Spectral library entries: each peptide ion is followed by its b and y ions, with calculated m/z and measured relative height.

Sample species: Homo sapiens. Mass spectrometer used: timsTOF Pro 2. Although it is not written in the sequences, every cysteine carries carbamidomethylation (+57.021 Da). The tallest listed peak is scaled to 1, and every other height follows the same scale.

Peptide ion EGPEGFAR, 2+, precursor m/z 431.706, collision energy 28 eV
246.156 0.14 y2 | 284.124 0.10 b3 | 393.224 0.23 y3 | 450.246 0.94 y4 | 579.289 1.00 y5 | 676.341 0.53 y6
733.363 0.16 y7

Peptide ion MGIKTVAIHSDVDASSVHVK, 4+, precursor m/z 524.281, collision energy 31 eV
246.181 0.51 y2 | 383.240 0.66 y3 | 471.256 0.48 y9²⁺ | 531.296 0.59 b5 | 569.341 0.55 y5 | 577.305 0.46 b11²⁺
640.815 0.66 y12²⁺ | 656.373 0.70 y6 | 684.353 1.00 b13²⁺ | 701.401 0.50 b7 | 814.486 0.51 b8 | 832.934 0.74 y16²⁺
842.437 0.26 y8 | 951.544 0.40 b9 | 974.501 0.33 b19²⁺

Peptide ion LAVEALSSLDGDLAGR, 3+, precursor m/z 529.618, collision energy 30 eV
284.197 0.49 b3 | 303.178 0.52 y3 | 413.239 0.46 b4 | 416.262 0.34 y4 | 484.277 0.36 b5 | 531.289 0.38 y5
588.310 1.00 y6 | 597.361 0.38 b6 | 703.337 0.84 y7 | 771.425 0.23 b8 | 816.421 0.31 y8 | 903.453 0.29 y9
990.485 0.24 y10

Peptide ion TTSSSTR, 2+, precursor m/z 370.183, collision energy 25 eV
276.167 0.12 y2 | 363.199 0.32 y3 | 450.231 0.19 y4 | 537.263 1.00 y5 | 638.310 0.22 y6

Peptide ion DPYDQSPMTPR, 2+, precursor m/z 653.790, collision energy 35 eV
272.172 0.47 y2 | 373.219 0.34 y3 | 376.150 0.28 b3 | 491.177 0.29 b4 | 504.260 0.40 y4 | 601.313 1.00 y5
619.236 0.75 b5 | 688.345 0.41 y6 | 706.268 0.23 b6 | 816.403 0.58 y7 | 931.430 0.34 y8 | 934.361 0.26 b8
1035.409 0.42 b9 | 1094.494 0.29 y9

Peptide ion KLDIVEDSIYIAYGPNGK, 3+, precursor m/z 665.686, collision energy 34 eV
357.213 0.51 b3 | 415.230 0.63 y4 | 472.251 0.51 y5 | 635.315 1.00 y6 | 645.353 0.14 b11²⁺ | 698.408 0.94 b6
706.352 0.66 y7 | 813.435 0.42 b7 | 819.436 0.56 y8 | 900.467 0.35 b8 | 933.978 0.43 y17²⁺ | 982.499 0.43 y9
1013.551 0.38 b9 | 1176.615 0.45 b10 | 1360.736 0.22 b12

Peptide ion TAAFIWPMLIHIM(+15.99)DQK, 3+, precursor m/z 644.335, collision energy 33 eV
244.129 0.46 b3 | 390.198 0.37 y3 | 391.198 0.24 b4 | 537.234 0.25 y4 | 572.796 0.36 y9²⁺ | 621.323 0.74 y10²⁺
650.318 0.37 y5 | 690.361 0.29 b6 | 714.362 0.83 y11²⁺ | 770.904 1.00 y12²⁺ | 771.404 0.38 b13²⁺ | 787.377 0.14 y6
787.414 0.23 b7 | 844.439 0.71 y13²⁺ | 879.957 0.43 y14²⁺ | 900.461 0.28 y7 | 915.476 0.40 y15²⁺ | 1241.638 0.03 y10

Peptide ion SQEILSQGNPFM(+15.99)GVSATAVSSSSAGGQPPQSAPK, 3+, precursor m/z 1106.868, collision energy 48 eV
244.166 0.70 y2 | 345.140 0.67 b3 | 402.235 0.69 y4 | 458.225 0.52 b4 | 571.309 0.71 b5 | 627.346 0.62 y6
658.341 0.51 b6 | 724.399 0.79 y7 | 786.399 0.51 b7 | 909.479 1.00 y9 | 957.464 0.48 b9 | 966.500 0.90 y10
985.993 0.63 y22²⁺ | 1037.537 0.53 y11 | 1124.569 0.38 y12 | 1201.585 0.58 b11 | 1298.634 0.24 y14 | 1385.666 0.36 y15

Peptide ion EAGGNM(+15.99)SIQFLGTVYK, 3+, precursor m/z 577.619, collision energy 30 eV
310.176 0.85 y2 | 409.245 1.00 y3 | 429.173 0.82 b5 | 510.292 0.71 y4 | 567.314 0.82 y5 | 576.208 0.20 b6
663.240 0.66 b7 | 680.398 0.72 y6 | 776.324 0.68 b8 | 827.466 0.71 y7 | 904.383 0.70 b9 | 955.525 0.45 y8
1051.451 0.37 b10 | 1068.609 0.62 y9

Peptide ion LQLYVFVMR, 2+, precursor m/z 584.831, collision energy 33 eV
405.228 0.97 y3 | 617.366 0.78 b5 | 651.365 0.93 y5 | 764.434 0.67 b6 | 814.428 0.77 y6 | 863.503 1.00 b7
927.512 0.79 y7

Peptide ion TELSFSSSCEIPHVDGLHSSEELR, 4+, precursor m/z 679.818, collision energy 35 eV
231.098 0.30 b2 | 288.203 0.54 y2 | 344.182 0.41 b3 | 417.246 0.47 y3 | 514.262 0.65 y9²⁺ | 546.288 0.30 y4
621.310 0.36 y11²⁺ | 633.320 0.37 y5 | 689.839 0.56 y12²⁺ | 720.352 0.41 y6 | 738.365 1.00 y13²⁺ | 794.908 0.31 y14²⁺
857.411 0.10 y7 | 859.429 0.25 y15²⁺ | 982.960 0.30 y17²⁺ | 1069.992 0.47 y19²⁺ | 1142.544 0.37 y10 | 1187.042 0.31 y21²⁺
1241.612 0.26 y11 | 1475.724 0.36 y13

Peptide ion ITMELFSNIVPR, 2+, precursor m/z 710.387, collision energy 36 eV
215.139 0.54 b2 | 272.172 0.77 y2 | 371.240 0.33 y3 | 475.222 0.57 b4 | 484.324 0.81 y4 | 588.306 0.55 b5
598.367 0.25 y5 | 685.399 0.73 y6 | 822.407 0.43 b7 | 832.468 1.00 y7 | 945.552 0.40 y8 | 1049.534 0.43 b9
1074.594 0.51 y9 | 1205.635 0.44 y10

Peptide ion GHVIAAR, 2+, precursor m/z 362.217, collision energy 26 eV
317.193 0.44 y3 | 430.277 0.59 y4 | 478.277 0.18 b5 | 529.346 1.00 y5 | 549.314 0.22 b6